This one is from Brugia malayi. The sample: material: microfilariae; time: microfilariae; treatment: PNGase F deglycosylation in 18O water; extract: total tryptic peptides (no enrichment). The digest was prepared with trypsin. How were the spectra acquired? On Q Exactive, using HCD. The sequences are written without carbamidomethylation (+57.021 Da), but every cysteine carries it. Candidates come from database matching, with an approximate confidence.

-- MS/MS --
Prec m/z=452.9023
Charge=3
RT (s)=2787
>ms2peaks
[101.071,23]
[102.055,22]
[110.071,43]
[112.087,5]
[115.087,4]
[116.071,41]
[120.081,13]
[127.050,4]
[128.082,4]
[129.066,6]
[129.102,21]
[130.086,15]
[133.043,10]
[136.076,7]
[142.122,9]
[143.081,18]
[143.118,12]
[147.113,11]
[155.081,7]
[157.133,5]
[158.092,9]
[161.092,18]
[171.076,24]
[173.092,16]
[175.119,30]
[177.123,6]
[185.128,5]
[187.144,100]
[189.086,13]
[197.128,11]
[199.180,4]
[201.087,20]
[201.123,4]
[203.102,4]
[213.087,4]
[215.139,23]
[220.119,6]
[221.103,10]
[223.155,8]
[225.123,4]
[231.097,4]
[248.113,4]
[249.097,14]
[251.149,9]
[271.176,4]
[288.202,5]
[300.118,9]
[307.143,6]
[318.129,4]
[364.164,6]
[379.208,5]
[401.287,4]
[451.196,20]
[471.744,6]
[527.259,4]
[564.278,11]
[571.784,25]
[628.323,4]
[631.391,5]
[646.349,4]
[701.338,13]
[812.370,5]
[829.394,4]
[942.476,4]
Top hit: TLAEIQHLSGCK 0.99
PTMs: only the fixed ones; Formula: C57H97N17O19S; Calculated monoisotopic mass: 1355.6867 Da; Backbone bonds with an ion: 10 of 11; Precursor neutral mass: 1355.685 Da; Residues whose order the peaks leave open: A3-E4
Peak identities:
Imm-Q	101.071
Imm-E	102.055
Imm-H	110.071
y1-H2O	129.102
y1-NH3	130.086
Imm-C(cam)	133.043
y1	147.113
int(LA-CO)	157.133
int(AE-CO)	173.092
int(LA)	185.128
a2	187.144
b2-H2O	197.128
int(AE)	201.087
int(LS)	201.123
b2	215.139
int(HL-CO)	223.155
int(HL)	251.149
y2	307.143
y3	364.164
int(IQH)	379.208
y4	451.196
y8++	471.744
y9-H2O++	527.259
y5	564.278
y10++	571.784
y11++	628.323
y6	701.338
y7-NH3	812.370
y7	829.394
y8	942.476